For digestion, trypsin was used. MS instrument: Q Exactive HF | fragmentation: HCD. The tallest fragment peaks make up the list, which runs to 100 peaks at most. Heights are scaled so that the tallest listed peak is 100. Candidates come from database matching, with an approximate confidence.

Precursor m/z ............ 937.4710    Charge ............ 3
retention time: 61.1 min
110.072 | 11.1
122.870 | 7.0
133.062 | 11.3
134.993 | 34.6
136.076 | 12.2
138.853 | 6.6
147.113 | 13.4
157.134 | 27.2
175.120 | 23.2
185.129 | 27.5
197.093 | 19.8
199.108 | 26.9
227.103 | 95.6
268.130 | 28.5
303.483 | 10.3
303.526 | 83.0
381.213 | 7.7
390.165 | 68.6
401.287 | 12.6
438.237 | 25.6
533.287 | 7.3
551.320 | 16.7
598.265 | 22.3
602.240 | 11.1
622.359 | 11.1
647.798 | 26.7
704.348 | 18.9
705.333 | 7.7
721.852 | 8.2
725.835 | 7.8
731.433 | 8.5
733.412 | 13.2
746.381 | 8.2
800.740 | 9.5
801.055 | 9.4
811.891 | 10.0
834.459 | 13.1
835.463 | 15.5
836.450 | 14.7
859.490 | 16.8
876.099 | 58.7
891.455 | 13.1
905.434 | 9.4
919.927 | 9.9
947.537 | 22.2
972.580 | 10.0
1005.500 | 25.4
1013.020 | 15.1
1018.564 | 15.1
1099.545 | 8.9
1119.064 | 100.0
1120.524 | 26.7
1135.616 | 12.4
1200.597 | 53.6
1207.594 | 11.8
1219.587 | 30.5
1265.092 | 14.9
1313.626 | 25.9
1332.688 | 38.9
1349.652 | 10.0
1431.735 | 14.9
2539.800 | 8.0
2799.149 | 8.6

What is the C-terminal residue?
Residue: arginine (R).

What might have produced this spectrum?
{"IAPEYPDVEVEHVLVDNC[Carbamidomethyl]AMQLLR": 0.99}

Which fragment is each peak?
110.07 [immonium H]; 136.08 [immonium Y]; 157.13 [a2]; 175.12 [y1]; 185.13 [b2]; 390.17 [internal-PEY]; 401.29 [y3]; 731.43 [y6]; 876.10 [y22³⁺]; 891.46 [y7]; 1005.50 [y8]; 1013.02 [y17²⁺]; 1119.06 [y19²⁺]; 1120.52 [y9]; 1200.60 [y20²⁺]; 1219.59 [y10]; 1265.09 [y21²⁺]; 1313.63 [y22²⁺]; 1332.69 [y11]; 1431.74 [y12]